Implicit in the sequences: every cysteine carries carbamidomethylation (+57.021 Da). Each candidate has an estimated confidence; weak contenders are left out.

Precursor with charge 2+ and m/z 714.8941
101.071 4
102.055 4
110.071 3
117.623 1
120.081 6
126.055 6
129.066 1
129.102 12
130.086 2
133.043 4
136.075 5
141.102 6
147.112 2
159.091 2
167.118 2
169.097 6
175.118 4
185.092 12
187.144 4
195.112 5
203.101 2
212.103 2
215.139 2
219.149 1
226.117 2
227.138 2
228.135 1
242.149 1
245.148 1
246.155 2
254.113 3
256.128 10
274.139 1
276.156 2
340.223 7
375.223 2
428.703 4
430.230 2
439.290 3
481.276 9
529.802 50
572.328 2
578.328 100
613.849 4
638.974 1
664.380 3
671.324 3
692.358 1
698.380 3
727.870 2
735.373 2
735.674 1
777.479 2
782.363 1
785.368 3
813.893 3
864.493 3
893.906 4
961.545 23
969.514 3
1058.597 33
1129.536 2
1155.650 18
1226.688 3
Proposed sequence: TTAPPPSLSAAFLR (confidence 99%)
Modifications: none
Precursor error: -2.5 ppm
Share of listed intensity explained: 71%
Backbone bonds with an ion: 7 of 13
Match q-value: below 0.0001
Neutral mass: 1427.774 Da
What each peak is: immonium F 120.08 | internal AP-CO 141.10 | internal PP-CO 167.12 | internal AP 169.10 | y1 175.12 | b2-H2O 185.09 | internal PP 195.11 | b2 203.10 | b3-H2O 256.13 | b3 274.14 | y9^2+ 481.28 | y10^2+ 529.80 | y11^2+ 578.33 | y12^2+ 613.85 | y6 664.38 | y8 864.49 | y9 961.55 | y10 1058.60 | y11 1155.65 | y12 1226.69

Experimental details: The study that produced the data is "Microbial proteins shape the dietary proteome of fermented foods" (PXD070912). Conditions of this sample: material: tempeh; extract: SDS lysate, S-Trap tryptic peptides. The sample was digested using trypsin. Recorded with HCD fragmentation (instrument: Orbitrap Exploris 480).